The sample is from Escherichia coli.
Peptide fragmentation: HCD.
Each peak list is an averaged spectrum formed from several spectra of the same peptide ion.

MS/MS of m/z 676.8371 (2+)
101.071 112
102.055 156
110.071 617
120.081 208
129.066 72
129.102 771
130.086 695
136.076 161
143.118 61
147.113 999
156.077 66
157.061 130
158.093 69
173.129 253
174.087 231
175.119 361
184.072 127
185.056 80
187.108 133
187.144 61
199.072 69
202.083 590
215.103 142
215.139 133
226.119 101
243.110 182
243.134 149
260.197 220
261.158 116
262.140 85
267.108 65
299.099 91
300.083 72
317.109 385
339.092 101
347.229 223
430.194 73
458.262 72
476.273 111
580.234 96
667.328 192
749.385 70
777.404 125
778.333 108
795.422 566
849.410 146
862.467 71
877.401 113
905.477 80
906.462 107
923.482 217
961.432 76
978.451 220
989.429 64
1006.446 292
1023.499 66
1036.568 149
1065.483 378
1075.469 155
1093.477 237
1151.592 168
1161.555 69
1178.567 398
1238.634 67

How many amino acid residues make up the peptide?
12 residues long.

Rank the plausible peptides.
NSDIQPTVESLK and a sodium ion in place of a proton (+21.982 Da), position not fixed by the fragments (very strong)

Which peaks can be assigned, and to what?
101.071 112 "Q immonium"
102.055 156 "E immonium"
110.071 617 "none"
120.081 208 "none"
129.066 72 "none"
129.102 771 "y1-H2O"
130.086 695 "y1-NH3"
136.076 161 "none"
143.118 61 "none"
147.113 999 "y1"
156.077 66 "none"
157.061 130 "none"
158.093 69 "none"
173.129 253 "none"
174.087 231 "a2"
175.119 361 "none"
184.072 127 "b2-H2O"
185.056 80 "b2-NH3"
187.108 133 "none"
187.144 61 "none"
199.072 69 "none"
202.083 590 "b2"
215.103 142 "none"
215.139 133 "none"
226.119 101 "none"
243.110 182 "none"
243.134 149 "none"
260.197 220 "y2"
261.158 116 "none"
262.140 85 "none"
267.108 65 "none"
299.099 91 "none"
300.083 72 "none"
317.109 385 "none"
339.092 101 "b3"
347.229 223 "y3"
430.194 73 "none"
458.262 72 "y4-H2O"
476.273 111 "y4"
580.234 96 "b5"
667.328 192 "none"
749.385 70 "none"
777.404 125 "none"
778.333 108 "b7"
795.422 566 "none"
849.410 146 "a8"
862.467 71 "none"
877.401 113 "b8"
905.477 80 "none"
906.462 107 "none"
923.482 217 "none"
961.432 76 "none"
978.451 220 "a9"
989.429 64 "b9-NH3"
1006.446 292 "b9"
1023.499 66 "none"
1036.568 149 "none"
1065.483 378 "a10"
1075.469 155 "b10-H2O"
1093.477 237 "b10"
1151.592 168 "y10"
1161.555 69 "none"
1178.567 398 "none"
1238.634 67 "y11"

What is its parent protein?
Histidine-binding periplasmic protein (hisJ, P0AEU0), residues 121 to 132.

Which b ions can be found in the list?
b2, b3, b5, b7, b8, b9 and b10.

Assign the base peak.
The ion y1 accounts for m/z 147.113: the last residue (K), charge 1+.

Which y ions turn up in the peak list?
y1, y2, y3, y4, y10 and y11.